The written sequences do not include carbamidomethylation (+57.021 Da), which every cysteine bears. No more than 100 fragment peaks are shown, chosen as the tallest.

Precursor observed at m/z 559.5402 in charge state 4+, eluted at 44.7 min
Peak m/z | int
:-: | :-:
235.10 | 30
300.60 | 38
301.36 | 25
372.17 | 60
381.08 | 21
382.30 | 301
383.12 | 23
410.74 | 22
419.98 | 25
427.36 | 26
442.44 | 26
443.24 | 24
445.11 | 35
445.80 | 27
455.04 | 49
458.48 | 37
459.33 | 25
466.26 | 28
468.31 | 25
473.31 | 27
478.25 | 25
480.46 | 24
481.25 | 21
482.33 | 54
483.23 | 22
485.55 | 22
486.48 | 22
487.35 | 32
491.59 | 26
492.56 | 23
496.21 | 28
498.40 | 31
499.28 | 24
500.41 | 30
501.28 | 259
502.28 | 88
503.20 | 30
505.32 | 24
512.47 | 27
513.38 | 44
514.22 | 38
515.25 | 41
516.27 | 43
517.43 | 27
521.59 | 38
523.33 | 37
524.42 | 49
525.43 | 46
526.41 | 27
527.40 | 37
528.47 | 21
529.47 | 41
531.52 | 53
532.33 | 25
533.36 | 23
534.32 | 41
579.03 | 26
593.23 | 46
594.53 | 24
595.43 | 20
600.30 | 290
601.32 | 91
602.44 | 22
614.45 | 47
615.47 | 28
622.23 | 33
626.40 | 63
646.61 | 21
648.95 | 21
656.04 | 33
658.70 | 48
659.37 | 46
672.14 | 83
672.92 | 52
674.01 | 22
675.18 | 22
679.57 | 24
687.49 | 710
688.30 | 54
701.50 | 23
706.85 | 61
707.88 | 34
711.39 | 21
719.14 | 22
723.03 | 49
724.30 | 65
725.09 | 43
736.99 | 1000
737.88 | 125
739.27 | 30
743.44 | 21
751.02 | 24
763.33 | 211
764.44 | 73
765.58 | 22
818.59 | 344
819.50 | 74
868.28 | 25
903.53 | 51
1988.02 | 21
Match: VVSHDLDGAHSVVGVYVEAGPK, 0.98
Modified residues: none | Formula: C99H155N27O32 | Theoretical neutral mass: 2234.1331 Da | Precursor error: -0.6 ppm | Matched intensity: 53% | Cleavages seen: 5 of 21 | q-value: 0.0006 | Source protein: Mitochondrial processing peptidase alpha subunit (TCDM_04657, V5BQ54) | Position in protein: 50-71 | Protein's organism: Trypanosoma cruzi | Measured neutral mass: 2234.132 Da | Residues whose order the peaks leave open: V1-G14, A19-K22
Assignments:
y4	372.17
y7++	382.30
y5	501.28
y5 isotope	502.28
y6	600.30
y6 isotope	601.32
b14++	687.49
b15++	736.99
y7	763.33
y7 isotope	764.44
b16++	818.59

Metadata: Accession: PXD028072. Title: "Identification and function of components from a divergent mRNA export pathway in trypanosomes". The specimen is from Trypanosoma cruzi Dm28c. The sample: strain: Dm28c; genotype: wild type. Proteolysis was carried out with trypsin. Mass spectrometer: LTQ Orbitrap XL ETD. Low-resolution MS/MS; allow 0.5 m/z on fragment masses.